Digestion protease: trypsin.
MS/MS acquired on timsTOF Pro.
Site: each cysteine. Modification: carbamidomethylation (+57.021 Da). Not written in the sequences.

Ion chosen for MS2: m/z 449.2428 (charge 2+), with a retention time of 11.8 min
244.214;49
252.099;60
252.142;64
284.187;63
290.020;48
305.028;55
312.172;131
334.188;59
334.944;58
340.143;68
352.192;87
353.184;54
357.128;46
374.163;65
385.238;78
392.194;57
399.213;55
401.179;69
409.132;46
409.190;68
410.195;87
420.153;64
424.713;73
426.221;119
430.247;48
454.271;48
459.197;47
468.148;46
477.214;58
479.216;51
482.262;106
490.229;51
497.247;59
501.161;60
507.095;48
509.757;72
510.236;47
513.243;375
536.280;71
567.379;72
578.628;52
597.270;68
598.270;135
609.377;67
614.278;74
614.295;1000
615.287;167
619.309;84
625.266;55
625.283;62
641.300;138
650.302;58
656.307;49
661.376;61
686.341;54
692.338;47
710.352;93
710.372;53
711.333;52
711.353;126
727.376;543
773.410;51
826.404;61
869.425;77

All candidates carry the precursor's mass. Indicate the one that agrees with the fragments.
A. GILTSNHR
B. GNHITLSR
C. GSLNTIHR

Choose A, GILTSNHR. Tally of matched b and y ions: 6 for A, 0 for B and 1 for C.

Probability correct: 0.99
Peak annotations: 312.172 is y2, 426.221 is y3, 513.243 is y4, 614.295 is y5, 727.376 is y6, 284.187 is b3, 385.238 is b4, 409.190 is y3-NH3, 597.270 is y5-NH3, 710.352 is y6-NH3, 454.271 is b5-H2O, 353.184 is b7-H2O^2+